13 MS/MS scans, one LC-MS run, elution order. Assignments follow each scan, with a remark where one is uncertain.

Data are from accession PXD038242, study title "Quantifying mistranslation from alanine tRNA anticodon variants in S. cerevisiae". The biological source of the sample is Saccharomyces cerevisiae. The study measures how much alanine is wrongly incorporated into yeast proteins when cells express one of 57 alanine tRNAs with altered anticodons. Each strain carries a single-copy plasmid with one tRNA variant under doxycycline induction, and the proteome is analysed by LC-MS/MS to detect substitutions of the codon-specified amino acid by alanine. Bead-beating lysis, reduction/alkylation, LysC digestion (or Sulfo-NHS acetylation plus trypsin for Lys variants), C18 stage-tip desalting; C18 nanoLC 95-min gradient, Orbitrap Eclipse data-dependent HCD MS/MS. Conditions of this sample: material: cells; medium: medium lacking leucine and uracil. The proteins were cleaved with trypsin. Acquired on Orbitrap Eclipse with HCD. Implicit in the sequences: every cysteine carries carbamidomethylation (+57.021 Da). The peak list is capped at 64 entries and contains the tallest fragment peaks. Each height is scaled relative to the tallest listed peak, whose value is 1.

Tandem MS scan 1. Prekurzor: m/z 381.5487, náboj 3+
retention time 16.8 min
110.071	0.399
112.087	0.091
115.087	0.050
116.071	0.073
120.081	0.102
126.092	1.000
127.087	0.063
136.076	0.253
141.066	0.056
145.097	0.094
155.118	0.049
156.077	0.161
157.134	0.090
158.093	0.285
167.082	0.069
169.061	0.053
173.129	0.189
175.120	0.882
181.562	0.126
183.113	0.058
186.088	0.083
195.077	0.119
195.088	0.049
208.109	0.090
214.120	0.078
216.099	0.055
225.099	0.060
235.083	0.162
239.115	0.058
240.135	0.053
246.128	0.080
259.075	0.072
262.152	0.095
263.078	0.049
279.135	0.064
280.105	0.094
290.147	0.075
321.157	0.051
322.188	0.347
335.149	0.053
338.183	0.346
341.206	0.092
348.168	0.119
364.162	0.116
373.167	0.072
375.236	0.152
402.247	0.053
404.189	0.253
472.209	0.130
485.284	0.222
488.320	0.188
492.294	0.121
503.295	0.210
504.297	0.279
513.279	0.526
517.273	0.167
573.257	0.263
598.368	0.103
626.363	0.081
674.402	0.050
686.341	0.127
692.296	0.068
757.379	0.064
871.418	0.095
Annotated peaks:
y_1: 175.120
y_2: 290.147
y_3: 404.189
y_4: 517.273
b_4: 513.279
b_5: 626.363
y_1-NH3: 158.093
a_4: 485.284
a_5: 598.368
imm. R-NH3: 112.087
imm. K(ac)-NH3: 126.092
Suggested sequence: K(+42.01)RGEILNDR
Probability correct: 99%
Precursor error: +3.4 ppm
Looks chimeric with: ATVNALTHCR (3+, m/z 381.53): y_2 335.149, y_3 472.209, y_4 573.257, y_5 686.341, y_6 757.379, y_7 871.418

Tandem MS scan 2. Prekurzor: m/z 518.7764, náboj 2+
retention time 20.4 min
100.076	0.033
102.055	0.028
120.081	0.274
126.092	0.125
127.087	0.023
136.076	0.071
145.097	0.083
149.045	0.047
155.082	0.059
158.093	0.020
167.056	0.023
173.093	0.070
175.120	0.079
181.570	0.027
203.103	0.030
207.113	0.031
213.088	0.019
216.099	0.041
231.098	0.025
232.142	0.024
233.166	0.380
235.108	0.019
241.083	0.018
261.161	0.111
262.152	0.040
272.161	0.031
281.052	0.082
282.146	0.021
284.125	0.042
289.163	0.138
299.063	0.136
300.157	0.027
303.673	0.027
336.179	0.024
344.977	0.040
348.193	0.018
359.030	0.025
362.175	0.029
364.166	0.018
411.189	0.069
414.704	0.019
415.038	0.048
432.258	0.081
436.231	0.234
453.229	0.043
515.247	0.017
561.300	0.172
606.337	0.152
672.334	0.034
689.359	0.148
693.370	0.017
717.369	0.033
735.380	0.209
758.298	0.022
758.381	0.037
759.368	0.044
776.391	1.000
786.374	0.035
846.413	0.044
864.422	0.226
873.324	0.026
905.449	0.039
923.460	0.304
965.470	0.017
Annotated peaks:
y_1: 175.120
y_2: 262.152
y_3: 432.258
y_4: 561.300
y_5: 689.359
y_6: 776.391
y_7: 923.460
b_2: 261.161
b_3: 348.193
y_1-NH3: 158.093
y_5-NH3: 672.334
y_5-H2O 2+: 336.179
y_6-NH3: 759.368
y_7-H2O: 905.449
y_7-H2O 2+: 453.229
b_6-NH3: 758.381
a_2: 233.166
int(FS-CO): 207.113
int(SQ): 216.099
int(FS): 235.108
int(EK(+42.01)-CO): 272.161
int(EK(+42.01)-H2O): 282.146
int(EK(+42.01)): 300.157
int(SQEK(+42.01)): 515.247
imm. E: 102.055
imm. F: 120.081
imm. K(ac)-NH3: 126.092
Suggested sequence: IFSQEK(+42.01)SR
Probability correct: 99%
Precursor error: +3.2 ppm

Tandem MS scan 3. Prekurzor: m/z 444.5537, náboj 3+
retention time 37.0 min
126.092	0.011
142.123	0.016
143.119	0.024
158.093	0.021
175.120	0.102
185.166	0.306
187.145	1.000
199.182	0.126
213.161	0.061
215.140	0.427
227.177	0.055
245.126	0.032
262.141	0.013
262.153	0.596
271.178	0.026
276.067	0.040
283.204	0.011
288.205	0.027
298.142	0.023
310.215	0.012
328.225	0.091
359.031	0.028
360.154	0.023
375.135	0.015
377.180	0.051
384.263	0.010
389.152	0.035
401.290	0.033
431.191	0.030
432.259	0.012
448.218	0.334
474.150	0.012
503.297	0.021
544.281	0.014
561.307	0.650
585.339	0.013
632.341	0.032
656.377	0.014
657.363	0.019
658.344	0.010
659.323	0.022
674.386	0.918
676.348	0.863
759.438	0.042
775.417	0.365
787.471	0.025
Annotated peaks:
y_1: 175.120
y_3: 432.259
y_4: 503.297
y_5: 632.341
b_4: 474.150
y_1-NH3: 158.093
imm. K(ac)-NH3: 126.092
imm. K(ac): 143.119
Suggested sequence: DDDQLIEASK(+42.01)R
Probability correct: 80%
Other contenders: DDDQLIEAK(+42.01)SR - 5%

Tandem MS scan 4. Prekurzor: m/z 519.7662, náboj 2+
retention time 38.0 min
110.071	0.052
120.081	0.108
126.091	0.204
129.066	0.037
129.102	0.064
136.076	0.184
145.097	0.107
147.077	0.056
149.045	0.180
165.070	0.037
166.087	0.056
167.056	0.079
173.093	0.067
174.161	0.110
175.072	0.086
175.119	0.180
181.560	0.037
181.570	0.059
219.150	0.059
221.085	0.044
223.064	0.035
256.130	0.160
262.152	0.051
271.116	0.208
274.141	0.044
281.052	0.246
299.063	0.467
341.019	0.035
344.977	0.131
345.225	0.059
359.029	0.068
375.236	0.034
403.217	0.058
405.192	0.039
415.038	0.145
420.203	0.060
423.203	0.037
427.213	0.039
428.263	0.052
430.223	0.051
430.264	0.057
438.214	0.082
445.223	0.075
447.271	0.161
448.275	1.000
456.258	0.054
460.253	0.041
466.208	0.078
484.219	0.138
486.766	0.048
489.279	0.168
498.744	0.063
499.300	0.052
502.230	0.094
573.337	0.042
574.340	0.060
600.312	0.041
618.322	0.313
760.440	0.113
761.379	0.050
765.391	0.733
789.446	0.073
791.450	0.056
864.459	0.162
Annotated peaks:
y_1: 175.119
y_2: 262.152
y_3: 375.236
y_4: 489.279
y_5: 618.322
y_6: 765.391
y_7: 864.459
b_2: 175.072
b_3: 274.141
y_5-H2O: 600.312
b_3-H2O: 256.130
a_2: 147.077
imm. F: 120.081
Suggested sequence: SSVFENISR
Probability correct: 99%
Precursor error: +3.5 ppm

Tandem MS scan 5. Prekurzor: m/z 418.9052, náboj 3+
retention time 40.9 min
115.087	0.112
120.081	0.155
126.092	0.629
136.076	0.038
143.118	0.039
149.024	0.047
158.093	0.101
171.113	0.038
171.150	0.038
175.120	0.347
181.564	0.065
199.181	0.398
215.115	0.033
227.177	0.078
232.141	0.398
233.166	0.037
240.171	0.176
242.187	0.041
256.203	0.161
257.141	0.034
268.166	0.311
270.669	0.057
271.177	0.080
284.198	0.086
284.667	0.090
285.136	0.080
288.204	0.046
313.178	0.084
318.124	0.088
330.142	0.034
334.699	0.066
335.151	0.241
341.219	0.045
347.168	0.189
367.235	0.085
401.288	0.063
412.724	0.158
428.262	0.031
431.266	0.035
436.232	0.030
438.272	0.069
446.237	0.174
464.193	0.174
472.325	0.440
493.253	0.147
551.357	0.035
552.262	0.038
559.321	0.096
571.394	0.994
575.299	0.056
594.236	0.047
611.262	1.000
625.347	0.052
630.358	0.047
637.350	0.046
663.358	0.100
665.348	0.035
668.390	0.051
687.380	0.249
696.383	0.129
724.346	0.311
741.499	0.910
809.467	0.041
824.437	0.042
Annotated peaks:
y_1: 175.120
y_2: 232.141
y_3: 347.168
y_4: 446.237
y_5: 559.321
y_6: 630.358
y_7: 687.380
y_8: 824.437
y_8 2+: 412.724
b_2: 284.198
b_3: 431.266
b_4 2+: 284.667
b_5: 625.347
b_5 2+: 313.178
b_6: 696.383
b_7: 809.467
y_1-NH3: 158.093
y_2-NH3: 215.115
y_3-NH3: 330.142
a_1: 143.118
a_2: 256.203
a_6: 668.390
imm. F: 120.081
imm. K(ac)-NH3: 126.092
Suggested sequence: K(+42.01)LFHGALVDGR
Probability correct: 98%
Precursor error: +4.5 ppm
Looks chimeric with: VIQPILR (2+, m/z 419.78): y_2 288.204, b_3 341.219, y_3 401.288, b_4 438.272, b_5 551.357

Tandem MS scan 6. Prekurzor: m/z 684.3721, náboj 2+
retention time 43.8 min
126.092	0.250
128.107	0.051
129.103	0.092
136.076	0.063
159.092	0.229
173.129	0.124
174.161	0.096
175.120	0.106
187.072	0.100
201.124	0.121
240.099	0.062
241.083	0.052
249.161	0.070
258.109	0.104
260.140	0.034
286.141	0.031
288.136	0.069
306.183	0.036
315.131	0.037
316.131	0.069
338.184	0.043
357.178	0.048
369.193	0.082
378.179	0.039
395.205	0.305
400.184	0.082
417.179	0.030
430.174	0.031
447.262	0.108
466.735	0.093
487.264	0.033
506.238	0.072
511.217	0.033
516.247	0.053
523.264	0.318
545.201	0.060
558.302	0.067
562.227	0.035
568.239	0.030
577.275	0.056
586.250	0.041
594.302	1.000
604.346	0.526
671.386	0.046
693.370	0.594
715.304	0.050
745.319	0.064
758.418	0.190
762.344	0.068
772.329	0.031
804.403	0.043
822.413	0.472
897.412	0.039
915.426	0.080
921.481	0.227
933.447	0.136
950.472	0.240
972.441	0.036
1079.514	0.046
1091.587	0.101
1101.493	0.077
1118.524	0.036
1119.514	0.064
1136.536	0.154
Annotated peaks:
y_1: 175.120
y_4: 487.264
y_5: 558.302
y_6: 671.386
y_7: 758.418
y_8: 921.481
y_9: 1091.587
b_3: 447.262
a_2: 249.161
imm. K(ac)-NH3: 126.092
imm. Y: 136.076
Suggested sequence: YLK(+42.01)YSIASQPR
Probability correct: 90%
Precursor error: +3.8 ppm

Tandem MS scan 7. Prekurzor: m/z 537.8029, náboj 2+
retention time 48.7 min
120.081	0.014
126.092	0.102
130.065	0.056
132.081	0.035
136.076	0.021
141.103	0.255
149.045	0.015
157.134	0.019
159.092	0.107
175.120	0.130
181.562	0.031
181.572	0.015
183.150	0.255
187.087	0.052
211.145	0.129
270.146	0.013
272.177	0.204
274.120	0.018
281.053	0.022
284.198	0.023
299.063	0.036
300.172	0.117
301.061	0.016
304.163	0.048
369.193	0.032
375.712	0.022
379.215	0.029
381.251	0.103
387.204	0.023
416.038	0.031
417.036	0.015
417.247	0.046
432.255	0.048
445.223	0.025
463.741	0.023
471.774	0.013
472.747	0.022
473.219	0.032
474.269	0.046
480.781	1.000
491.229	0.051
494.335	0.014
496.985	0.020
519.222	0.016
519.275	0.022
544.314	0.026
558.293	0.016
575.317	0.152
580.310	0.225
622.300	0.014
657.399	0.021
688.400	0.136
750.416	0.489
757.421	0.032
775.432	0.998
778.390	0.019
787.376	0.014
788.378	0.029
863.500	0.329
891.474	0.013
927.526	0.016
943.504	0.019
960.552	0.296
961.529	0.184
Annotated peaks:
y_1: 175.120
y_2: 304.163
y_3: 474.269
y_4: 575.317
y_5: 688.400
y_6: 775.432
b_2: 300.172
b_3: 387.204
y_4-NH3: 558.293
y_6-H2O: 757.421
y_6-H2O 2+: 379.215
y_7-H2O: 943.504
y_7-NH3 2+: 472.747
b_3-H2O: 369.193
a_2: 272.177
imm. K(ac)-NH3: 126.092
imm. W: 159.092
Suggested sequence: IWSLTK(+42.01)ER
Probability correct: 99%
Precursor error: +4.0 ppm

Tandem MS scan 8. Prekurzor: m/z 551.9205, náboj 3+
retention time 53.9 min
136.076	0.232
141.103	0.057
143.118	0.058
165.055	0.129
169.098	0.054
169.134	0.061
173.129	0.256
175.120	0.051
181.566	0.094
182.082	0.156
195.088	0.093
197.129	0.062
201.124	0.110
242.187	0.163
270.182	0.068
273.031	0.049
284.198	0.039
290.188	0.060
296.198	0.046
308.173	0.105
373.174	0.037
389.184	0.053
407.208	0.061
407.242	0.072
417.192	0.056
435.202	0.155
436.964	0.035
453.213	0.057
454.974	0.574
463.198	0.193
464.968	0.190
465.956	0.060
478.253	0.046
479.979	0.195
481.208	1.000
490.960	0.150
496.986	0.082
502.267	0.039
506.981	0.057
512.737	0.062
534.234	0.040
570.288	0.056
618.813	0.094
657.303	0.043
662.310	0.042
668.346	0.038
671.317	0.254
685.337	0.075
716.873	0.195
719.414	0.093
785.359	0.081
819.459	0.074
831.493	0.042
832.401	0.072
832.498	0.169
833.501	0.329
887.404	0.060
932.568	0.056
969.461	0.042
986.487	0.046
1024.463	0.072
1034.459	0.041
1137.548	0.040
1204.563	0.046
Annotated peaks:
y_1: 182.082
b_2: 195.088
b_3: 308.173
b_4: 407.242
b_6: 685.337
b_7: 832.401
b_8: 969.461
b_9 2+: 570.288
b_11 2+: 671.317
b_11-H2O 2+: 662.310
imm. Y: 136.076
imm. K(ac): 143.118
Suggested sequence: HGIVYDFHK(+42.01)SDMY
Probability correct: 99%
Precursor error: +6.2 ppm

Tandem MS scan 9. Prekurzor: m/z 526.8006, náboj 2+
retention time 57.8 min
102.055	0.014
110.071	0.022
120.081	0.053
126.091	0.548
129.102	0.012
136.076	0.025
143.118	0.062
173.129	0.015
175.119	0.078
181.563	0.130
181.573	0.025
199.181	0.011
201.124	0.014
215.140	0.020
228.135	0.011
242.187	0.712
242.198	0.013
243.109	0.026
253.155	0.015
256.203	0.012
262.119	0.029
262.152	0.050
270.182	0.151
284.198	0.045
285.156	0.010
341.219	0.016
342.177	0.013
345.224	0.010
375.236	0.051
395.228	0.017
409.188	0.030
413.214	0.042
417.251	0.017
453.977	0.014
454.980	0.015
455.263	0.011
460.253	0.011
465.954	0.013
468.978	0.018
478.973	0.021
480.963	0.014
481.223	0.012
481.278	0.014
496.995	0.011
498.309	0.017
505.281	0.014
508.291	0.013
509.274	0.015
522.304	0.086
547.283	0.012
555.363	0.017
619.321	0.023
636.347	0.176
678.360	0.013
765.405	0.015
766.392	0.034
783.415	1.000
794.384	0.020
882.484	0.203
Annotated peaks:
y_1: 175.119
y_2: 262.152
y_3: 375.236
y_4: 522.304
y_5: 636.347
y_6: 783.415
y_7: 882.484
b_2: 270.182
b_3: 417.251
b_5: 678.360
y_4-NH3: 505.281
y_5-NH3: 619.321
y_6-H2O: 765.405
y_6-NH3: 766.392
b_2-NH3: 253.155
a_1: 143.118
a_2: 242.187
int(IS-CO): 173.129
int(IS): 201.124
int(FN): 262.119
int(FNF): 409.188
imm. F: 120.081
imm. K(ac)-NH3: 126.091
Suggested sequence: K(+42.01)VFNFISR
Probability correct: 99%
Precursor error: +4.9 ppm

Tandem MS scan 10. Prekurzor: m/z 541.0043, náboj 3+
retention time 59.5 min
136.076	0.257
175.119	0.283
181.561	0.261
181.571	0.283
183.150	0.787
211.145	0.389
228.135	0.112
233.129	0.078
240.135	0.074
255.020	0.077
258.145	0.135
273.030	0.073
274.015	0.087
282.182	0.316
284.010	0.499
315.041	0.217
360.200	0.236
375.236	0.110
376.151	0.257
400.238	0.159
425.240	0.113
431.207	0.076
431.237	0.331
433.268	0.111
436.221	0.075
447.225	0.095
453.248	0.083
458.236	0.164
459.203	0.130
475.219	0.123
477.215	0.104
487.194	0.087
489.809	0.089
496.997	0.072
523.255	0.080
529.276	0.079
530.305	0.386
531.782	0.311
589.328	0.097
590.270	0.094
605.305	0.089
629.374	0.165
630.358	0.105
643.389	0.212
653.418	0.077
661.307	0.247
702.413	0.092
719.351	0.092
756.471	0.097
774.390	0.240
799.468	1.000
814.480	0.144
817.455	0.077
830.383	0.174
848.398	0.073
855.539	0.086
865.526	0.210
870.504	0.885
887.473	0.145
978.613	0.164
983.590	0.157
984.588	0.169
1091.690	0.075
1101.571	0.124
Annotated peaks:
y_1: 175.119
y_4: 360.200
y_5: 431.237
y_6: 530.305
y_7: 643.389
y_8: 756.471
y_9: 855.539
b_8: 865.526
b_8 2+: 433.268
b_9: 978.613
b_9 2+: 489.809
b_10: 1091.690
Suggested sequence: ASAK(+42.01)RPLVILVAGAGR
Probability correct: 85%
Precursor error: +4.7 ppm

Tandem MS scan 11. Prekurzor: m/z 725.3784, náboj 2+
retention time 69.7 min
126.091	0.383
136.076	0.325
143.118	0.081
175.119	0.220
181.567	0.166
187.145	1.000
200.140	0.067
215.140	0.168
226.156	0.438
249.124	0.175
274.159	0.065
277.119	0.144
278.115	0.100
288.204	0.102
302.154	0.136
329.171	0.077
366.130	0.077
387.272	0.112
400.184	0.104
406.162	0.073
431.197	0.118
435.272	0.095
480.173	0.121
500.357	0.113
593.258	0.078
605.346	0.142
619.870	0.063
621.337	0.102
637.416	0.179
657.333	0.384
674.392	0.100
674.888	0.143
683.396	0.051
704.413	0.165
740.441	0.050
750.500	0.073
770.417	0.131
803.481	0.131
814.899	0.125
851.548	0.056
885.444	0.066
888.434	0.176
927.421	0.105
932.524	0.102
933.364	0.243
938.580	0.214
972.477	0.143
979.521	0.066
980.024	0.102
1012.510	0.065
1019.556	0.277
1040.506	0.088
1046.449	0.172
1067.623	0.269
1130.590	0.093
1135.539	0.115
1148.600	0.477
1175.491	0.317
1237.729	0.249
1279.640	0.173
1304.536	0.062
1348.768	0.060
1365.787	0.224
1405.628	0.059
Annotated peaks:
y_1: 175.119
y_2: 288.204
y_3: 387.272
y_5: 605.346
y_6: 704.413
y_7: 803.481
y_8: 932.524
y_9: 1019.556
y_10: 1148.600
y_11: 1279.640
b_2: 302.154
b_3: 431.197
y_10-H2O: 1130.590
b_9-NH3: 1046.449
a_1: 143.118
a_2: 274.159
imm. K(ac)-NH3: 126.091
Suggested sequence: K(+42.01)MESEVVSMVLR
Probability correct: 99%
Precursor error: +3.8 ppm

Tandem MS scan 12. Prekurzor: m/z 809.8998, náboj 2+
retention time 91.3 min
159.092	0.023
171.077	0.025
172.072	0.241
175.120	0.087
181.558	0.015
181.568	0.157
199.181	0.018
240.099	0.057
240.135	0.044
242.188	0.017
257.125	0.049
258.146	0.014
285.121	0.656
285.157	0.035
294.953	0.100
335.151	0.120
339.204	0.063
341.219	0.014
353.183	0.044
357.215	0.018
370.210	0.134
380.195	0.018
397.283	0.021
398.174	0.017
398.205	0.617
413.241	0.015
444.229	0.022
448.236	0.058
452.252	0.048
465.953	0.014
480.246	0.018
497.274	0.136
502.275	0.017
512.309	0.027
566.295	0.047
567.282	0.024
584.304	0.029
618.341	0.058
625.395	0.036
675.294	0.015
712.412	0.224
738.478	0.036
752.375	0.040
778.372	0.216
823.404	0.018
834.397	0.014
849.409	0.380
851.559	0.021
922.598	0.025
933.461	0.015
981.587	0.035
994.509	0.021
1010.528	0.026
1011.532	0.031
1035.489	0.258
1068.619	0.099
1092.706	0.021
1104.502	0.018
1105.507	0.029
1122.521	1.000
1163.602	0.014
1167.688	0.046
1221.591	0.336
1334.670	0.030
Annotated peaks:
y_1: 175.120
y_2: 335.151
y_3: 448.236
y_4: 618.341
y_5: 778.372
y_6: 849.409
y_7: 1035.489
y_8: 1122.521
y_9: 1221.591
y_10: 1334.670
b_2: 171.077
b_3: 285.121
b_4: 398.205
b_5: 497.274
b_6: 584.304
y_8-H2O: 1104.502
b_4-H2O: 380.195
b_5-NH3: 480.246
b_6-H2O: 566.295
b_6-NH3: 567.282
b_7-H2O: 752.375
a_3: 257.125
a_4: 370.210
int(GN): 172.072
int(GNL): 285.157
int(CK(+42.01)L): 444.229
imm. W: 159.092
Suggested sequence: (+42.01)-AGNLVSWACK(+42.01)LCR
Probability correct: 99%
Precursor error: +5.9 ppm

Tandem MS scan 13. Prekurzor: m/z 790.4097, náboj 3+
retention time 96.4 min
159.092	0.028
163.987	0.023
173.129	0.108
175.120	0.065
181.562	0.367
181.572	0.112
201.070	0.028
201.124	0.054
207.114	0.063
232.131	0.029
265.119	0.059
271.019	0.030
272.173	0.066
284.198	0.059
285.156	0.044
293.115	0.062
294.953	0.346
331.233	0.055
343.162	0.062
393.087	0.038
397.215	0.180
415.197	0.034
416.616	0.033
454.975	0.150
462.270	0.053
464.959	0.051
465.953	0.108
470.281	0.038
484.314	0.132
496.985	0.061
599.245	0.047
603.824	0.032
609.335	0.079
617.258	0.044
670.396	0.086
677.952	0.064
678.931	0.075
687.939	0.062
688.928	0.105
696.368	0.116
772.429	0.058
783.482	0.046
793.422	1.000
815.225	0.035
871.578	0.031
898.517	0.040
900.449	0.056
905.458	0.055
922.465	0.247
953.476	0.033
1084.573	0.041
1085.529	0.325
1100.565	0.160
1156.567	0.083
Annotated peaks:
y_1: 175.120
y_4: 462.270
y_5: 609.335
y_6: 696.368
y_7: 793.422
y_7 2+: 397.215
y_8: 922.465
y_9: 1085.529
y_10: 1156.567
b_2: 201.124
b_4: 484.314
b_5: 670.396
b_6: 783.482
b_9: 1100.565
a_2: 173.129
int(YE-CO): 265.119
int(LK(+42.01)): 284.198
int(YE): 293.115
int(WLD): 415.197
imm. W: 159.092
Suggested sequence: SILK(+42.01)WLDSDLAYEPSFSTVR
Probability correct: 99%
Precursor error: +5.1 ppm